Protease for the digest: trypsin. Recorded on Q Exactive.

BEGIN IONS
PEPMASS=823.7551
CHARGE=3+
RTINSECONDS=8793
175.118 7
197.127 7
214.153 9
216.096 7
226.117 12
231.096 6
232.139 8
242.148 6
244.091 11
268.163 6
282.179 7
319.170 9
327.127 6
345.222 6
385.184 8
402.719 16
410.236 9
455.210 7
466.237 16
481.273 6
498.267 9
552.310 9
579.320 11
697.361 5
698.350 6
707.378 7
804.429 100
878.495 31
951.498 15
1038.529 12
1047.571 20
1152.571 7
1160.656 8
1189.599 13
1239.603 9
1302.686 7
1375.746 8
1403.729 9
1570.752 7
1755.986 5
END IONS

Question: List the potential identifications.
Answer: ISFPAIQAAPSFSNSFPQIFGSR
Confidence: 99%

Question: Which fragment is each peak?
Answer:
mz,ion
175.118,y1
226.117,int(PQ)
282.179,int(PAI)
319.170,y3
402.719,y7²⁺
410.236,int(PAIQ)
466.237,y4
481.273,int(PAIQA)
498.267,b5-H2O
552.310,int(PAIQAA)
579.320,y5
707.378,y6
804.429,y7
951.498,y8
1038.529,y9
1152.571,y10
1239.603,y11
1570.752,y14
Further peaks fit a co-eluting peptide: QLTEMLPGILSQLGADSLTSLRK, 3+, precursor 824.46. Ions: b2 242.148, y10 1047.571, y11 1160.656, y13 1375.746, y17 1755.986